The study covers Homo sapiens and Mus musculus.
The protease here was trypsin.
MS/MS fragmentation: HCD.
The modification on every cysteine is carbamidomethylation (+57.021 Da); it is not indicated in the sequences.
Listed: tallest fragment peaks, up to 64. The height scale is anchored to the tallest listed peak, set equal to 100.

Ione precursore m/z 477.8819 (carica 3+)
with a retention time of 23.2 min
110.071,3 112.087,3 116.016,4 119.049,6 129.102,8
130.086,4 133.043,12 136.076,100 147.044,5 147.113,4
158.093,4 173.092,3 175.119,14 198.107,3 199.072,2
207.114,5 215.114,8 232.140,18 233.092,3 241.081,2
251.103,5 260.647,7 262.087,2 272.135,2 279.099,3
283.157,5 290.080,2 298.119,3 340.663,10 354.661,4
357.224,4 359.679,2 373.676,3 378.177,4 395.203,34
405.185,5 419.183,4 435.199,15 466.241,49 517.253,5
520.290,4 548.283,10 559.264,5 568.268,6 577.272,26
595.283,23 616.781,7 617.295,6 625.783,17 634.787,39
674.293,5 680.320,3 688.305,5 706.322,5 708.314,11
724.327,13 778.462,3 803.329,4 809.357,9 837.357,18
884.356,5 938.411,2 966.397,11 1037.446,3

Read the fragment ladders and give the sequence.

In neutral form, the 3+ precursor at m/z 477.8819 has a mass of 1430.624 Da.

y-ion series, C-terminus onward, starting at 19.018 (water plus a proton):
y1 175.119: +156.101 = R
y2 232.140: +57.021 = G
y3 395.203: +163.063 = Y
y4 466.241: +71.038 = A
y5 595.283: +129.042 = E
y6 724.327: +129.044 = E
y7 884.356: +160.029 = C(+57.02)
The gap from the last y ion to the whole peptide (MH+) is 547.28, which corresponds to a gap, not read here

b series, N-terminal residue first, counted from a proton (1.007):
b2 279.099: +278.092 = a gap (could be D + Y, or F + M, or M + M(+15.99), in either order)
b3 435.199: +156.100 = R
b4 548.283: +113.084 = L/I
b5 708.314: +160.031 = C(+57.02)
b6 837.357: +129.043 = E
b7 966.397: +129.040 = E
b8 1037.446: +71.049 = A
What remains between the final b ion and the whole peptide (MH+, less water)? 376.17 = a gap, not read here

Reading, N- to C-terminus: [gap 278.092]RLCEEAYGR (unresolved stretches are given as masses). Leu and Ile weigh the same, so both are written L.

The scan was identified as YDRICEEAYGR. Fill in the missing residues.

YD accounts for the 278.092 gap (calc. 278.090).
Whole peptide: calculated 1430.625 Da, measured 1430.624.

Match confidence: 0.99
Annotated peaks:
immonium Y 136.076
y4 466.241
y10(2+) 634.787
y3 395.203
y9(2+) 577.272
y5 595.283
b6 837.357
y2 232.140
y10-18(2+) 625.783
b3 435.199
y1 175.119
y6 724.327
immonium C(cam) 133.043
b5 708.314
b7 966.397
b4 548.283
a6 809.357
y2-17 215.114
y9-18(2+) 568.268
RICE internal 559.264
y6-18 706.322
a2 251.103
y7 884.356
y1-17 158.093
a4 520.290
y3-17 378.177
b5(2+) 354.661
b6(2+) 419.183
immonium R-17 112.087
y3(2+) 198.107
b8 1037.446
b2 279.099
a5 680.320
DR internal 272.135
CE internal 290.080
CE-28 internal 262.087